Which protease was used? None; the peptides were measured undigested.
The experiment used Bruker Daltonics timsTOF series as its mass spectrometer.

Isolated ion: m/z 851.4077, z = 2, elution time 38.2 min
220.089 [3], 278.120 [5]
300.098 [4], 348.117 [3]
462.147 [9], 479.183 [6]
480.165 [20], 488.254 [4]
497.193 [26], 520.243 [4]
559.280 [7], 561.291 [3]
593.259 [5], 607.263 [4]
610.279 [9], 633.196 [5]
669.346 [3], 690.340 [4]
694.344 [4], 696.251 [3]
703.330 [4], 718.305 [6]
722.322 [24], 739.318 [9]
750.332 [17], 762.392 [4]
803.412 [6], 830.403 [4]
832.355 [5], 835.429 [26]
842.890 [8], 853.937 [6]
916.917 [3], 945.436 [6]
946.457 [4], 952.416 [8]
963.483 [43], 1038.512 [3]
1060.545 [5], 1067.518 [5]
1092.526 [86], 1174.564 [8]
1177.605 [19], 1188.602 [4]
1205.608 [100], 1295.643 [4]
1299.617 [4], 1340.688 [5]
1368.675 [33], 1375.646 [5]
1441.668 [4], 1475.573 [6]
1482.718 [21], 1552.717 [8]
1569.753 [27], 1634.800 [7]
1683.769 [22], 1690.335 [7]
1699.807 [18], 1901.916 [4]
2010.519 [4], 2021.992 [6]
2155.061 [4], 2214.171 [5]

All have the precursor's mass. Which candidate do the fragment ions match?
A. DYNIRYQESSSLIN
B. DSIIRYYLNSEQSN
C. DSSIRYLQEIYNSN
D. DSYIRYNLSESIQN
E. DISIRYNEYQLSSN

Which one? C, DSSIRYLQEIYNSN. Matched b and y ion counts: 1 for A, 3 for B, 13 for C, 3 for D and 3 for E.

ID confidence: confident, 99%
Fragment matches:
b10	1205.608
b9	1092.526
b8	963.483
b11	1368.675
b13	1569.753
y4	497.193
b7	835.429
b12	1482.718
y4-NH3	480.165
a10	1177.605
y6	739.318
y5	610.279
precursor-NH3^2	842.890
b13-NH3	1552.717
b5	559.280
y4-H2O	479.183
y5-NH3	593.259
a11	1340.688
b8-NH3	946.457
int EIYN	520.243
y10	1299.617
b10-NH3	1188.602
y2	220.089